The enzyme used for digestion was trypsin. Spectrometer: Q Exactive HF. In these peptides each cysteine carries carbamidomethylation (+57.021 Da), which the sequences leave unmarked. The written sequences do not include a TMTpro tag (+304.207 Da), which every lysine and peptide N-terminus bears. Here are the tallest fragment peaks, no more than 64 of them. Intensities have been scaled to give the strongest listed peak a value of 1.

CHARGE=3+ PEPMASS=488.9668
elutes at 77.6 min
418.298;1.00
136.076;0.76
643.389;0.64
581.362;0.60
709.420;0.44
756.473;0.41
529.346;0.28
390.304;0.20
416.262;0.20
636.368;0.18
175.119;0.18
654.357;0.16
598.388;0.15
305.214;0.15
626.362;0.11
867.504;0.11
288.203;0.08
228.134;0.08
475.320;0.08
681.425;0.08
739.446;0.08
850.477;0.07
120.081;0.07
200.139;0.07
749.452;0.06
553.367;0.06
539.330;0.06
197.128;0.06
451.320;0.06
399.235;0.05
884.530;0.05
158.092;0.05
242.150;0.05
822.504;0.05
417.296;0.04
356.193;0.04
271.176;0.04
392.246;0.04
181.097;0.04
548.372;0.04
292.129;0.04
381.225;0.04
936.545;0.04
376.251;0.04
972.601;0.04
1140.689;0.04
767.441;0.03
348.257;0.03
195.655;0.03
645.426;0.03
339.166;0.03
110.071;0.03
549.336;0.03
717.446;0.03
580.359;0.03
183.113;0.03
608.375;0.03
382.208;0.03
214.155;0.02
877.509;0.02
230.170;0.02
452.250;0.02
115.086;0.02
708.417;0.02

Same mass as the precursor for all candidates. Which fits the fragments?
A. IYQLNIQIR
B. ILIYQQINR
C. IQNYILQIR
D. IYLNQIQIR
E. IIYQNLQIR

Candidate A.

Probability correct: 0.99
Peak labels: 136.076 imm Y, 158.092 y1-NH3, 175.119 y1, 200.139 int LN-CO, 214.155 int QL-CO, 228.134 int LN, 242.150 int QL, 271.176 y2-NH3, 288.203 y2, 292.129 int YQ, 305.214 cleaved tag, 356.193 int QLN, 390.304 a1, 399.235 y3-NH3, 416.262 y3, 418.298 b1, 529.346 y4, 553.367 a2, 581.362 b2, 626.362 y5-NH3, 643.389 y5, 681.425 a3, 709.420 b3, 739.446 y6-NH3, 756.473 y6, 822.504 b4, 867.504 y7-NH3, 884.530 y7, 936.545 b5